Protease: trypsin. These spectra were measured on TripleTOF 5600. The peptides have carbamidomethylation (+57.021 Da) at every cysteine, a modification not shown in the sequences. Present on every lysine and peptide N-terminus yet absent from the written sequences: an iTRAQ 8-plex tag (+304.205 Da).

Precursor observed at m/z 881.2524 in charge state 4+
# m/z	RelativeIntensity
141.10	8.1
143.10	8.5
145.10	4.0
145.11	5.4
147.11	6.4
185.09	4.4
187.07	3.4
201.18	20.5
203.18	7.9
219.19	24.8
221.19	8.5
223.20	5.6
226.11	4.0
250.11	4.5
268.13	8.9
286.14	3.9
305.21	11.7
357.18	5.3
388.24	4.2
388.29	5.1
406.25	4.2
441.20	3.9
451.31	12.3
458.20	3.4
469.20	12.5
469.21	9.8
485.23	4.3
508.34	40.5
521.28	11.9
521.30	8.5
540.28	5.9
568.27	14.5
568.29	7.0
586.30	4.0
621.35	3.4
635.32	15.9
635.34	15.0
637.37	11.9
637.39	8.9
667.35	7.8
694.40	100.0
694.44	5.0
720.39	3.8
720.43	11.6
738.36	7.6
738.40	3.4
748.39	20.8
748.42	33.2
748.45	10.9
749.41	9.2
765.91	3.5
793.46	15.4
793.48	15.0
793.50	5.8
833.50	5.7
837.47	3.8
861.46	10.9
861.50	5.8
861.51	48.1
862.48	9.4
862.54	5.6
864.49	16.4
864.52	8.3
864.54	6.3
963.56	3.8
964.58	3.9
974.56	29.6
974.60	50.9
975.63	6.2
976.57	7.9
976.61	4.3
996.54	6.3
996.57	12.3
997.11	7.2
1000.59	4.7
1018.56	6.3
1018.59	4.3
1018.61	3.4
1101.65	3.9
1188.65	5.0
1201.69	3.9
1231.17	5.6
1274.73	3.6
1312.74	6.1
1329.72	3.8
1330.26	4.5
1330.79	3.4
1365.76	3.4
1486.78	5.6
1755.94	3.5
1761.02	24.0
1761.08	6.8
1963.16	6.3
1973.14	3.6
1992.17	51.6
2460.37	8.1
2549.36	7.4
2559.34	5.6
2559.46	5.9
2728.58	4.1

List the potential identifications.
TDGGILLPSTAQTKPQGGEVVAVGEGK 0.99

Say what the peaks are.
694.40  y4
1992.17  b14
974.60  b7
508.34  y2
748.42  b5
793.48  y5
635.34  b4
568.27  PQGGEV internal
996.57  b14 2+
451.31  y1
521.28  b2
720.43  a5
637.39  y3
864.52  y6
2460.37  b19
1963.16  y14
1312.74  b11-H2O
2559.46  b20
861.50  b6
388.24  y5-H2O 2+
406.25  b1
286.14  PST internal
963.56  y7
1274.73  y20 2+
765.91  y13 2+

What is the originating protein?
20 kDa chaperonin, chloroplastic (Ahy_A03g010753, A0A445DND4), residues 1019 to 1045 (not unique: other genes encoding it, 1).